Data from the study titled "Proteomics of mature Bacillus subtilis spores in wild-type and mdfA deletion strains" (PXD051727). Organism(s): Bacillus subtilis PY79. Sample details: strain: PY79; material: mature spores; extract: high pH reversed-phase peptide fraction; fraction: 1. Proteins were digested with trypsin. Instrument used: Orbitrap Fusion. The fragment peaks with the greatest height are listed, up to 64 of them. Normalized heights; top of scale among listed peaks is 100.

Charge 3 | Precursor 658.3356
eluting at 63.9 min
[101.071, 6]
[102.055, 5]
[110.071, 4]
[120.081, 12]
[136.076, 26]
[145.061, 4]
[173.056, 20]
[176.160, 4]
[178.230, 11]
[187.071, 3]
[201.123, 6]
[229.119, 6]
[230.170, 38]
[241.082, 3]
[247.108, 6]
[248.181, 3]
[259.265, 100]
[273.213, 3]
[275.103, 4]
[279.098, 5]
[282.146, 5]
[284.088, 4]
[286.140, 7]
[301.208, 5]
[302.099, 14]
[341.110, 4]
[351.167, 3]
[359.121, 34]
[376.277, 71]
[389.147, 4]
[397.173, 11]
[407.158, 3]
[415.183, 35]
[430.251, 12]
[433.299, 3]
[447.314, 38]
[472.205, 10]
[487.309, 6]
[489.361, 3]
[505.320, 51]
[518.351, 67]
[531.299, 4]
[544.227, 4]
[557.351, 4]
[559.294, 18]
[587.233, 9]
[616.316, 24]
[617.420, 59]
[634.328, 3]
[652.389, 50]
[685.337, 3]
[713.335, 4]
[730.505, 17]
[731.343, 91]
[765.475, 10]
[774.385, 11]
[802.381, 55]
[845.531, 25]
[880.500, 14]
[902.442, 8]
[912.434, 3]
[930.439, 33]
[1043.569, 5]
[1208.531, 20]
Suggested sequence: (tmt)-AEEGN(deam)AQYDLFEK(tmt) (secure, 99%)
Chemical formula: C82[13C]8H135N17[15N]2O30
Mass error: +0.9 ppm
Cleavages seen: 12 of 12
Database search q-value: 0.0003
Species: Bacillus subtilis
Neutral mass: 1971.985 Da
Residues whose order the peaks leave open: none
Peak annotations:
- 101.07: imm. Q
- 102.06: imm. E
- 120.08: imm. F
- 136.08: imm. Y
- 145.06: internal GN(deam)-CO
- 173.06: internal GN(deam)
- 187.07: internal EG
- 201.12: internal DL-CO
- 229.12: internal DL
- 230.17: cleaved tag
- 273.21: a1
- 279.10: internal YD
- 284.09: internal EGN(deam)-H2O
- 301.21: b1
- 302.10: internal EGN(deam)
- 376.28: y1
- 407.16: internal QYD
- 430.25: b2
- 487.31: y2-H2O
- 505.32: y2
- 531.30: a3
- 559.29: b3
- 616.32: b4
- 652.39: y3
- 713.34: b5-H2O
- 731.34: b5
- 765.48: y4
- 774.39: a6
- 802.38: b6
- 880.50: y5
- 902.44: a7
- 912.43: b7-H2O
- 930.44: b7
- 1043.57: y6
- 1208.53: b9